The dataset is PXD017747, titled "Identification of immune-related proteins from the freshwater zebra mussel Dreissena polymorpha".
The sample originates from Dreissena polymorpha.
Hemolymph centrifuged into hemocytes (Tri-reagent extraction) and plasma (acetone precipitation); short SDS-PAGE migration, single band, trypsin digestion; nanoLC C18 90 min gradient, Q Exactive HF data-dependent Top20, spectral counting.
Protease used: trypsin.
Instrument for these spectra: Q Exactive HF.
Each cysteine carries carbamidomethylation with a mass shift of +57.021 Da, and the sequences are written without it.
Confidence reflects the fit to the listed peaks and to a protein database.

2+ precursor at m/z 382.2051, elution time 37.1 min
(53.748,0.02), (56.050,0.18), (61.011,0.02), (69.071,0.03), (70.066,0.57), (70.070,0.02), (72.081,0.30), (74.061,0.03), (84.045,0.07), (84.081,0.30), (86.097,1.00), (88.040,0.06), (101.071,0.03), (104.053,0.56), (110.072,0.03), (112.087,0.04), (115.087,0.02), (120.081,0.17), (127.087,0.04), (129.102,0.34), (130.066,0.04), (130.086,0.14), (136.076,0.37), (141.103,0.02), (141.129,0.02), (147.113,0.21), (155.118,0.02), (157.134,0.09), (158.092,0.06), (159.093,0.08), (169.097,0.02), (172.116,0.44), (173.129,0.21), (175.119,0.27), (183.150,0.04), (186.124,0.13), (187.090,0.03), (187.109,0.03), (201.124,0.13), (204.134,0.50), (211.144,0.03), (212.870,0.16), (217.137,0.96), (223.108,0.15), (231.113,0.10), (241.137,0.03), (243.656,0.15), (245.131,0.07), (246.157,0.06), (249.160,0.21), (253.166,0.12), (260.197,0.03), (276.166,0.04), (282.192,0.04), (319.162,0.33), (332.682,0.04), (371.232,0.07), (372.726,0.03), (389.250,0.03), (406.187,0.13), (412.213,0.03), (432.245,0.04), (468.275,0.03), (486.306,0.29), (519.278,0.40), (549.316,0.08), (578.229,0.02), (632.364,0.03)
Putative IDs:
- MISIDGK	high
PTMs: none | Molecular formula: C32H58N8O11S | Theoretical neutral mass: 762.3946 Da | Cleavages seen: 6 of 6 | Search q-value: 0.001 | Measured neutral mass: 762.396 Da | Order not shown by the fragments: none
Labelled peaks: 147.113 y1, 204.134 y2, 319.162 y3, 432.245 y4, 519.278 y5, 632.364 y6, 245.131 b2, 129.102 y1-H2O, 130.086 y1-NH3, 186.124 y2-H2O, 187.109 y2-NH3, 217.137 a2, 173.129 int. IS-CO, 201.124 int. IS, 84.081 imm(K-NH3), 86.097 imm(L/I), 88.040 imm(D), 104.053 imm(M)